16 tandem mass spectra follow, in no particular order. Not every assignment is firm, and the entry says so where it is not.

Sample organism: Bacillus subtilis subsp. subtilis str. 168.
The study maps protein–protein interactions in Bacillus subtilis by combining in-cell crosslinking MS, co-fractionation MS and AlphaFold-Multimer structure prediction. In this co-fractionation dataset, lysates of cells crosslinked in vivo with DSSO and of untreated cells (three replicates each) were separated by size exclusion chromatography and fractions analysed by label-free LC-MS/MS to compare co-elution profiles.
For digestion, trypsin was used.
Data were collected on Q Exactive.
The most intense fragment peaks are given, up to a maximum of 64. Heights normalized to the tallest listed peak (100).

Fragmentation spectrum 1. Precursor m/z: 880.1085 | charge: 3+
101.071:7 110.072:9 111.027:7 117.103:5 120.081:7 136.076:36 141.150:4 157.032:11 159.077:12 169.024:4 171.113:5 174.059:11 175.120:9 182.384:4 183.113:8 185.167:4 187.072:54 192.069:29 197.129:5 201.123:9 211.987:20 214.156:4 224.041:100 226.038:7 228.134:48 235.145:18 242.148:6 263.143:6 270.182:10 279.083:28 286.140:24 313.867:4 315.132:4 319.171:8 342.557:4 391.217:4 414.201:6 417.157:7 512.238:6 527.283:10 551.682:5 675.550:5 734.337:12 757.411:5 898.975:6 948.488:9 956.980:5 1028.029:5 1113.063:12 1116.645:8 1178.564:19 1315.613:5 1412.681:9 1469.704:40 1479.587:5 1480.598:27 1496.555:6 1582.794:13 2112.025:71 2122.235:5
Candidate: GEVQIGE[Methyl]DTIIGPHTEIMNSAIGSR
Estimated probability: 55%
Other contenders: GEVQIGED[Methyl]TIIGPHTEIMNSAIGSR, probability 30%
Localization is not certain.
Labelled peaks (top candidate): 2112.025 is y20, 187.072 is b2, 1469.704 is y14, 286.140 is b3, 1178.564 is y11, 1582.794 is y15, 1113.063 is y21++, 159.077 is a2, 527.283 is b5, 175.120 is y1, 948.488 is y9, 1412.681 is y13, 110.072 is imm(H), 319.171 is y3, 101.071 is imm(Q), 898.975 is y17++, 414.201 is b4, 242.148 is AIG internal, 1028.029 is y19++

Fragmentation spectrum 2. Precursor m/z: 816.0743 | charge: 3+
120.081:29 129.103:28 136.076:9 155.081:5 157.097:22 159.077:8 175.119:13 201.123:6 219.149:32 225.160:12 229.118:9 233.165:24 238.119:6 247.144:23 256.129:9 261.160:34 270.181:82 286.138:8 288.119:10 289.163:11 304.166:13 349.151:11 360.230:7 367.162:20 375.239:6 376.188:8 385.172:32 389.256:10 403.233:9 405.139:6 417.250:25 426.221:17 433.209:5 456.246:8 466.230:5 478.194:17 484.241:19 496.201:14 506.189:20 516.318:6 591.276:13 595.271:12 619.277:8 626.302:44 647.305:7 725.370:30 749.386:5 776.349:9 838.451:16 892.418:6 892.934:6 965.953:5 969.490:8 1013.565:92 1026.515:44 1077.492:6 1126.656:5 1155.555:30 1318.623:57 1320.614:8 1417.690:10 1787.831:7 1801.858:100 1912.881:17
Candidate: GVIFVEPGTEVYEGMIVGE[Methyl]HNR
Estimated probability: 90%
Other contenders: none found
Labelled peaks: 1801.858 is y16, 270.181 is b3, 1318.623 is y11, 1026.515 is y9, 626.302 is y5, 261.160 is IF internal, 219.149 is FV-CO internal, 385.172 is EPGT internal, 725.370 is y6, 1155.555 is y10, 120.081 is imm(F), 129.103 is a2, 417.250 is b4, 233.165 is IF-CO internal, 247.144 is FV internal, 157.097 is b2, 484.241 is PGTEV internal, 1912.881 is y17-H2O, 426.221 is y3, 838.451 is y7, 175.119 is y1, 289.163 is y2, 389.256 is a4, 1417.690 is y12, 288.119 is GTE internal, 229.118 is VE internal, 256.129 is PGT internal, 136.076 is imm(Y), 159.077 is GT internal, 376.188 is FVE internal, 969.490 is y8, 360.230 is VIF internal, 647.305 is PGTEVY internal, 516.318 is b5, 238.119 is PGT-H2O internal, 201.123 is VE-CO internal, 892.418 is y16-H2O++, 155.081 is PG internal, 965.953 is y17++

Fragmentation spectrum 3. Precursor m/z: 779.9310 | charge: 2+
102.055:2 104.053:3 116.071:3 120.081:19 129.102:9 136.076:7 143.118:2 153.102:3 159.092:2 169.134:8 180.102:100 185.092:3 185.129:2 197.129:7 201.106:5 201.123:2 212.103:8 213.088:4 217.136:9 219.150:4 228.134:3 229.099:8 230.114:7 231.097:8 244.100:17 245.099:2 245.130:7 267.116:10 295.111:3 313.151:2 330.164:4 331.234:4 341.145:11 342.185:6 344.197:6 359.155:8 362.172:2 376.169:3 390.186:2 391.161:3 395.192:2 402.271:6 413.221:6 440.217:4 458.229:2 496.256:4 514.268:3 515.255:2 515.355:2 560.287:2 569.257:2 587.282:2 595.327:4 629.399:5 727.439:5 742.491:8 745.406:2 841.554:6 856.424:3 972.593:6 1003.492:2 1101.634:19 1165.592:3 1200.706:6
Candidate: none found

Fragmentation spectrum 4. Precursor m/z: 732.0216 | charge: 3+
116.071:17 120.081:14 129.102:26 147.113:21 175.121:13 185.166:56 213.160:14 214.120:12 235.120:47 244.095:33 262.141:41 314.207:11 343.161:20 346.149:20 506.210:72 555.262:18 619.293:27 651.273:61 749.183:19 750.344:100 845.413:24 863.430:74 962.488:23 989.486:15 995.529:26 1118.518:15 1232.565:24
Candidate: HPETGEVLVNENE[Methyl]LIDEDK
Estimated probability: 80%
Other contenders: HPETGEVLVNE[Methyl]NELIDEDK, probability 5%; another sequence or form, probability 15%
Localization is not certain.
Labelled peaks (top candidate): 750.344 is b7, 863.430 is b8, 506.210 is y4, 651.273 is b6, 185.166 is VL-CO internal, 235.120 is b2, 262.141 is y2, 244.095 is NE internal, 619.293 is y5, 129.102 is y1-H2O, 1232.565 is y10, 845.413 is b8-H2O, 962.488 is b9, 147.113 is y1, 346.149 is b3-H2O, 343.161 is VNE internal, 989.486 is y8, 1118.518 is y9, 213.160 is VL internal, 214.120 is VN internal

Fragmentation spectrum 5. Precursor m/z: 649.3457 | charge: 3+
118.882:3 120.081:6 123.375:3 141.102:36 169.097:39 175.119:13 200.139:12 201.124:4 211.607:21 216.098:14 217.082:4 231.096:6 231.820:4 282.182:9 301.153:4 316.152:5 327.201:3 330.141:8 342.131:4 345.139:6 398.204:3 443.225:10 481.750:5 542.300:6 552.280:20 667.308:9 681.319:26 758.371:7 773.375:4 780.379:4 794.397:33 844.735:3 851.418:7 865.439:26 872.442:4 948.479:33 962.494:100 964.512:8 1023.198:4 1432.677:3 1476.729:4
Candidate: none found

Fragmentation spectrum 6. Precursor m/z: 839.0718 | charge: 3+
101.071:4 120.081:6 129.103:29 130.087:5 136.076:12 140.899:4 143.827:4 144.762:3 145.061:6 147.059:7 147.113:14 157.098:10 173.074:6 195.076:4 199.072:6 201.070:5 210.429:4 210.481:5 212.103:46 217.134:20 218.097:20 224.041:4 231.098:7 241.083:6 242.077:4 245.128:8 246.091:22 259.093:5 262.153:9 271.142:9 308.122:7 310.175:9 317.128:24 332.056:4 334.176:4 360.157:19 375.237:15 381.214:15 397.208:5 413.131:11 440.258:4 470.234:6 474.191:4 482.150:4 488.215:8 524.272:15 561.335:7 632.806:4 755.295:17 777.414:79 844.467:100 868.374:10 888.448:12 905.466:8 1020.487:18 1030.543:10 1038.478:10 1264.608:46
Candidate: AC[+71.0371]AMSGYLLGVNPFDQPGVE[+14.0157]AYK
Estimated probability: 40%
Other contenders: another sequence or form, probability 60%
Labelled peaks: 777.414 is y7, 212.103 is NP internal, 1264.608 is y11, 129.103 is y1-H2O, 317.128 is b3, 246.091 is b2, 217.134 is PF-CO internal, 218.097 is a2, 360.157 is PFD internal, 1020.487 is y9, 755.295 is b7, 381.214 is y3, 524.272 is y4, 147.113 is y1, 136.076 is imm(Y), 888.448 is y8-NH3, 868.374 is b8, 157.098 is GV internal, 1038.478 is b10, 271.142 is GVN internal, 310.175 is y2, 245.128 is PF internal, 905.466 is y8, 488.215 is PFDQ internal, 308.122 is SGY internal, 145.061 is SG internal, 120.081 is imm(F), 397.208 is PGVE[+14.0157] internal, 130.087 is y1-NH3, 632.806 is y11++, 101.071 is imm(Q), 334.176 is GYL internal

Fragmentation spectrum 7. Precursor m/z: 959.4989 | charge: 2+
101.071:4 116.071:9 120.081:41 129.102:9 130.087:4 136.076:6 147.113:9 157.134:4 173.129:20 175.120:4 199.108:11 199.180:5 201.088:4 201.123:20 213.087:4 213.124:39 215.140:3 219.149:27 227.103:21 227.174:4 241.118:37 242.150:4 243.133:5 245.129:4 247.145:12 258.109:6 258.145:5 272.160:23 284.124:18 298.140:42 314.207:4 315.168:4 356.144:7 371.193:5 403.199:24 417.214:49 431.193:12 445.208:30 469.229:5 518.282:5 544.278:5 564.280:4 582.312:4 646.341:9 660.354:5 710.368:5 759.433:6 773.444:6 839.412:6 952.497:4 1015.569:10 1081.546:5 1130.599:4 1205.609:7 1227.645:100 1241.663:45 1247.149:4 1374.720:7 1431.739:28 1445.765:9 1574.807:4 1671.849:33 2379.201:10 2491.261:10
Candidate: VFPE[Methyl]GFPDE[Methyl]LLQELEK
Estimated probability: 85%
Other contenders: another sequence or form, probability 15%
Labelled peaks: 1227.645 is y10, 298.140 is PE[Methyl]G internal, 120.081 is imm(F), 1671.849 is y14, 445.208 is FPE[Methyl]G internal, 1431.739 is y12, 219.149 is a2, 247.145 is b2, 1015.569 is y8, 129.102 is y1-H2O, 646.341 is y5, 147.113 is y1, 356.144 is PDE[Methyl] internal, 1374.720 is y11, 759.433 is y6, 518.282 is y4, 544.278 is b5, 371.193 is LQE internal, 469.229 is PDE[Methyl]L internal, 258.145 is y2-H2O, 1574.807 is y13, 582.312 is PDE[Methyl]LL internal, 101.071 is imm(Q), 130.087 is y1-NH3, 1130.599 is y9

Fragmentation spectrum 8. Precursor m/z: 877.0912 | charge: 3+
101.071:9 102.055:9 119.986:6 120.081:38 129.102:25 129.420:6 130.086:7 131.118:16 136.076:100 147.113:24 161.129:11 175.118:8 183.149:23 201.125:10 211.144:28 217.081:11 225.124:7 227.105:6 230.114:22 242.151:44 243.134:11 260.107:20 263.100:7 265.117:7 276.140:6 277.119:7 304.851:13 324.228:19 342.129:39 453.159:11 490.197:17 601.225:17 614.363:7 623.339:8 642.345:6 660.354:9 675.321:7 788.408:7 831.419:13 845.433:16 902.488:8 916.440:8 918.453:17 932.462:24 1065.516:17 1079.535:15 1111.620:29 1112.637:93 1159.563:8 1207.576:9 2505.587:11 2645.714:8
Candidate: not identified

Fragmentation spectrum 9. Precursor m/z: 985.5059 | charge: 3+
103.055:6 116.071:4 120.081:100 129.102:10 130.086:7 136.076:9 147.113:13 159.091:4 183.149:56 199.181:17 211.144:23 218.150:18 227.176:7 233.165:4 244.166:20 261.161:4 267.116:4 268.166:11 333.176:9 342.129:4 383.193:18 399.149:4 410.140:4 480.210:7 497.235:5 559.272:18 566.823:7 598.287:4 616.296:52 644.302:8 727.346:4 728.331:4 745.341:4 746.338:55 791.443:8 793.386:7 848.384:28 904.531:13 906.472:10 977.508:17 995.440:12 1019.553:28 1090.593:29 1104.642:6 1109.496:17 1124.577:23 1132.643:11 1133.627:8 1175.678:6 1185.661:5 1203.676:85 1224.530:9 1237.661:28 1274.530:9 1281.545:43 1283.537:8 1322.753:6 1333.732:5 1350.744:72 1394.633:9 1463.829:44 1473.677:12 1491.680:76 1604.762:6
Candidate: LIGE[Methyl]LNHIDLAFLPIGDNFTMGPEDAK
Estimated probability: 85%
Other contenders: another sequence or form, probability 15%
Labelled peaks: 120.081 is imm(F), 1203.676 is b11, 1491.680 is y14, 1350.744 is b12, 183.149 is LP-CO internal, 746.338 is y14++, 616.296 is y6, 1463.829 is b13, 1281.545 is y12, 848.384 is y8, 1019.553 is b9, 211.144 is LP internal, 218.150 is y2, 383.193 is PIGD internal, 559.272 is y5, 199.181 is a2, 1109.496 is y10, 904.531 is b8, 147.113 is y1, 1473.677 is y14-H2O, 1132.643 is b10, 268.166 is PIG internal, 129.102 is y1-H2O, 1224.530 is y11, 1394.633 is y13, 333.176 is y3, 644.302 is PIGDNF internal, 791.443 is b7, 566.823 is b10++, 227.176 is b2, 130.086 is y1-NH3, 1322.753 is a12, 1175.678 is a11, 1604.762 is y15, 1104.642 is a10, 1185.661 is b11-H2O, 497.235 is PIGDN internal, 342.129 is PED internal, 598.287 is y6-H2O, 399.149 is GPED internal, 233.165 is FL-CO internal, 261.161 is FL internal

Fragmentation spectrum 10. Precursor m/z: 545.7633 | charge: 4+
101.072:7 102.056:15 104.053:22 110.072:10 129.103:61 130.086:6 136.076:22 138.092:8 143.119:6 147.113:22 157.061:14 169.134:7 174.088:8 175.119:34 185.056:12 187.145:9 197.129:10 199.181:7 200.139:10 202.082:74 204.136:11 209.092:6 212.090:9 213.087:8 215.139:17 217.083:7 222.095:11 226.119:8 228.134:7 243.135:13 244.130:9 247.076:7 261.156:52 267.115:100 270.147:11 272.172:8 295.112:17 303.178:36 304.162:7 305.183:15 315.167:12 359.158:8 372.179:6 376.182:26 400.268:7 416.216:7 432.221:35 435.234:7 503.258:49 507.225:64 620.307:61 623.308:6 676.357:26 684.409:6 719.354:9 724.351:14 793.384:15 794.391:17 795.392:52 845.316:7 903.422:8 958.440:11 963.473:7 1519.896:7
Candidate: KAEGARSN[+0.9840]IEC[+71.0371]DTLIMDNK
Estimated probability: 90%
Other contenders: none found
Labelled peaks: 507.225 is y4, 620.307 is y5, 129.103 is y1-H2O, 261.156 is y2, 376.182 is y3, 147.113 is y1, 104.053 is imm(M), 102.056 is imm(E), 200.139 is b2, 244.130 is y2-NH3, 359.158 is y3-NH3, 130.086 is y1-NH3

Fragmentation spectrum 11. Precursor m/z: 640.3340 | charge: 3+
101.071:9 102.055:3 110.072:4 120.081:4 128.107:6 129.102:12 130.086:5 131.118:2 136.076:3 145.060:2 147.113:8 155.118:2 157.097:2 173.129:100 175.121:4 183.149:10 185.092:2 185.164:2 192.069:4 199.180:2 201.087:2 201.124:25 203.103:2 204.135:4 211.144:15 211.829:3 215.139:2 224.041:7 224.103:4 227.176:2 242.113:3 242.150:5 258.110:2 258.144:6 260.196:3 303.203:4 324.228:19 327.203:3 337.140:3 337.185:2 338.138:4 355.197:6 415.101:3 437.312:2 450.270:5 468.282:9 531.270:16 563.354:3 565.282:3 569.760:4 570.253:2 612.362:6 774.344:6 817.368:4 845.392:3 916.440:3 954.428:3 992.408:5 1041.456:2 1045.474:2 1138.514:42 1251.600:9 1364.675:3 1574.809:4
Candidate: TVGSPLLLPSHHDC[+71.0371]MIK
Estimated probability: 90%
Other contenders: none found
Labelled peaks: 173.129 is a2, 1138.514 is y9, 201.124 is b2, 324.228 is PLL internal, 211.144 is PL internal, 129.102 is y1-H2O, 183.149 is PL-CO internal, 1251.600 is y10, 147.113 is y1, 355.197 is GSPL internal, 258.144 is b3, 130.086 is y1-NH3, 110.072 is imm(H), 817.368 is y6, 569.760 is y9++, 224.103 is GSP-H2O internal, 1574.809 is y13, 260.196 is y2, 954.428 is y7, 242.113 is GSP internal, 565.282 is y4, 1364.675 is y11, 145.060 is GS internal, 157.097 is VG internal, 199.180 is LL-CO internal, 185.092 is SP internal, 437.312 is PLLL internal, 227.176 is LL internal, 1041.456 is y8

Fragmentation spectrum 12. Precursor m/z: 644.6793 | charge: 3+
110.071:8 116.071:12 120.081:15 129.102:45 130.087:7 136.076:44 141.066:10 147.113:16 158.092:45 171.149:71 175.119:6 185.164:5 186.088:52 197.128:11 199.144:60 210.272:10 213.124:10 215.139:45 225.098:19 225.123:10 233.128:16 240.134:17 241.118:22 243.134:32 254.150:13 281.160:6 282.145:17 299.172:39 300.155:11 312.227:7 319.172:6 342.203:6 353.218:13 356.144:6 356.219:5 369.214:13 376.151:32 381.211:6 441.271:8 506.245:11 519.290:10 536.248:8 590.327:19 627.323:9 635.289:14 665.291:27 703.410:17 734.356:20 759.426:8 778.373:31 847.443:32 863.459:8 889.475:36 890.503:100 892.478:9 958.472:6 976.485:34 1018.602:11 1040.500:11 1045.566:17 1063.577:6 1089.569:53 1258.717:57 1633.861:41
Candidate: NAIPYDPE[Methyl]KPFVTSGIR[Methyl]
Estimated probability: 35%
Other contenders: NAIPYDPE[Methyl]K[Methyl]PFVTSGIR, probability 5%; another sequence or form, probability 60%
Localization is not certain.
Labelled peaks (top candidate): 890.503 is y8, 1258.717 is y11, 186.088 is b2, 158.092 is a2, 136.076 is imm(Y), 1633.861 is y14, 299.172 is b3, 376.151 is PYD internal, 282.145 is b3-NH3, 120.081 is imm(F), 369.214 is PE[Methyl]K internal, 1018.602 is y9, 281.160 is b3-H2O, 356.144 is DPE[Methyl] internal

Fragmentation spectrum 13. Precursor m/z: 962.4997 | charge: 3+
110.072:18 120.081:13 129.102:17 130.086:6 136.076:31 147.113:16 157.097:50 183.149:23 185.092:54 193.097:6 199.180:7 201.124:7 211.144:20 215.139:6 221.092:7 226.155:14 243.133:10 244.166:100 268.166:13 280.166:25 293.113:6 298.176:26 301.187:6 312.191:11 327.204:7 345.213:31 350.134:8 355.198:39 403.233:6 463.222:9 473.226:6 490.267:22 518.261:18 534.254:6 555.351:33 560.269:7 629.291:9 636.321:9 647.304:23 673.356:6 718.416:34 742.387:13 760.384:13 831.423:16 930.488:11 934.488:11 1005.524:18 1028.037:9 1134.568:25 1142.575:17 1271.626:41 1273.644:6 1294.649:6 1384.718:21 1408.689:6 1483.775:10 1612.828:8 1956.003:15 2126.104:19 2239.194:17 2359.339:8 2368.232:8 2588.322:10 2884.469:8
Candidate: no peptide assigned

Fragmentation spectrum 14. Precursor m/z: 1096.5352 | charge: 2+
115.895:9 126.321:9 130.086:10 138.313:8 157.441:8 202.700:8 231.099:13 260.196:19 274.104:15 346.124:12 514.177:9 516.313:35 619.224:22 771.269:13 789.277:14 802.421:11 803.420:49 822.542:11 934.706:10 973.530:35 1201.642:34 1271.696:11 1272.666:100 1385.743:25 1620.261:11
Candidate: SGETEDSTIADIAVATN[Deamidated]AGQIK
Estimated probability: 90%
Other contenders: none found
Labelled peaks: 1272.666 is y13, 803.420 is y8, 516.313 is y5, 973.530 is y10, 1201.642 is y12, 1385.743 is y14, 619.224 is b6, 260.196 is y2, 274.104 is b3, 789.277 is b8-H2O, 231.099 is ET internal, 346.124 is TED internal, 130.086 is y1-NH3

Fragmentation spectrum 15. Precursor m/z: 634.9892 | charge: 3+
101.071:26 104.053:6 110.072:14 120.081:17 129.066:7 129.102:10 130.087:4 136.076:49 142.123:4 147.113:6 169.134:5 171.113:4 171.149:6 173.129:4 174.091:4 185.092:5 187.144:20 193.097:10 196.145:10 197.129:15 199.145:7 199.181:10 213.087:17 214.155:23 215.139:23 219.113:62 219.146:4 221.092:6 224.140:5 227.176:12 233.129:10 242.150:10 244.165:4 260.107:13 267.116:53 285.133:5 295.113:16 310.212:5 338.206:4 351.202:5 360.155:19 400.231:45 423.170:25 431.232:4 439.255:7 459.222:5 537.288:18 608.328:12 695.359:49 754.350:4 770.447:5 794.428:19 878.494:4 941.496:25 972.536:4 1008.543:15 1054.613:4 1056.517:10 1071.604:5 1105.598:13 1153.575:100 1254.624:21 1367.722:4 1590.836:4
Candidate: YMQILTPDFVSAHPNR[Methyl]
Estimated probability: 85%
Other contenders: another sequence or form, probability 15%
Labelled peaks: 1153.575 is y10, 267.116 is a2, 136.076 is imm(Y), 695.359 is y6, 400.231 is y3, 101.071 is imm(Q), 423.170 is b3, 941.496 is y8, 215.139 is LT internal, 214.155 is QI-CO internal, 1254.624 is y11, 187.144 is LT-CO internal, 794.428 is y7, 360.155 is PDF internal, 537.288 is y4, 213.087 is PD internal, 120.081 is imm(F), 295.113 is b2, 197.129 is LT-H2O internal, 110.072 is imm(H), 260.107 is MQ internal, 608.328 is y5, 227.176 is IL internal, 199.181 is IL-CO internal, 1056.517 is y9, 242.150 is QI internal, 104.053 is imm(M), 185.092 is PD-CO internal, 459.222 is PDFV internal, 1590.836 is y14-H2O

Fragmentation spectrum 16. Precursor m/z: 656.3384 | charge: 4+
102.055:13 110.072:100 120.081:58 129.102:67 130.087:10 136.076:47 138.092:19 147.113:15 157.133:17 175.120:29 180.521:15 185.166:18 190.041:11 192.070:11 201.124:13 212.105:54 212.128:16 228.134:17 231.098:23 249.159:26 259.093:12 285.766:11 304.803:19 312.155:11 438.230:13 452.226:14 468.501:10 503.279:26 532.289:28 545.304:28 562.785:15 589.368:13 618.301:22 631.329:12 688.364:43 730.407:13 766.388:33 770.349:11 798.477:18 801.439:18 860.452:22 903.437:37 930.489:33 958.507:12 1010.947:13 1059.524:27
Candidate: LRFDFSHFGQVTKEELE[Methyl]QIER
Estimated probability: 85%
Other contenders: another sequence or form, probability 15%
Labelled peaks: 110.072 is imm(H), 120.081 is imm(F), 688.364 is y5, 903.437 is b7, 766.388 is b6, 930.489 is y7, 175.120 is y1, 532.289 is b4, 545.304 is y4, 1059.524 is y8, 231.098 is EE-CO internal, 860.452 is y14++, 618.301 is b10++, 801.439 is y6, 228.134 is QV internal, 452.226 is b7++, 102.055 is imm(E), 201.124 is VT internal, 259.093 is EE internal